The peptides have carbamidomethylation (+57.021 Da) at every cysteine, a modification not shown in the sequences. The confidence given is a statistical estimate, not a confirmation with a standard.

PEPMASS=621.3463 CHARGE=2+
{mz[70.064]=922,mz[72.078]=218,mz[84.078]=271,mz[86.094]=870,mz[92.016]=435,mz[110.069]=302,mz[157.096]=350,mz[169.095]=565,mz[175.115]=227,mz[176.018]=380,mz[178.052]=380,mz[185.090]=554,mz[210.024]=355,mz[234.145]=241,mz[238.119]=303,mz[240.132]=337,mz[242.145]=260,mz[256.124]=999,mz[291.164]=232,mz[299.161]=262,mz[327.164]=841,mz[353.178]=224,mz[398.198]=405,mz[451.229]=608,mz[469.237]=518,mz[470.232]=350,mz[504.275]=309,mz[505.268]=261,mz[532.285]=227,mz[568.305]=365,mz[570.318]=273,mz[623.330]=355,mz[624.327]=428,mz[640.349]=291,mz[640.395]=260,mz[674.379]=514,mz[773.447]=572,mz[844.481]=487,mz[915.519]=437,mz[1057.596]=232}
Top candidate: SPAAAAVAVAAAGSK
Match confidence: very strong
Modified residues: none | Formula: C53H92N16O18 | Calculated monoisotopic mass: 1240.6776 Da | Share of listed intensity explained: 61% | Bond coverage: 9 of 14 | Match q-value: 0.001 | Observed mass: 1240.678 Da | Stretches of unproven order: S1-P2, A8-V9, S14-K15
Annotated peaks:
256.124: b3
70.064: imm(P)
327.164: b4
451.229: b6-H2O
773.447: y9
169.095: int PA
185.090: b2
469.237: b6
674.379: y8
844.481: y10
915.519: y11
398.198: b5
568.305: b7
157.096: a2
240.132: int PAA
504.275: y6
238.119: b3-H2O
234.145: y2
291.164: y3
1057.596: y13
72.078: imm(V)

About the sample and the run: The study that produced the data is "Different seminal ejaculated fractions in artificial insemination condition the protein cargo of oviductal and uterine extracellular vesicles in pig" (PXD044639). Sampled organism(s): Sus scrofa domesticus. Sample details: strain: Large White x Landrace crossbred sows; time: day 6 after onset of estrus or insemination; method: Agilent 6550 Q-TOF, reversed-phase C18, positive ESI, auto MS/MS. The digesting enzyme was trypsin. The data were collected using CID fragmentation.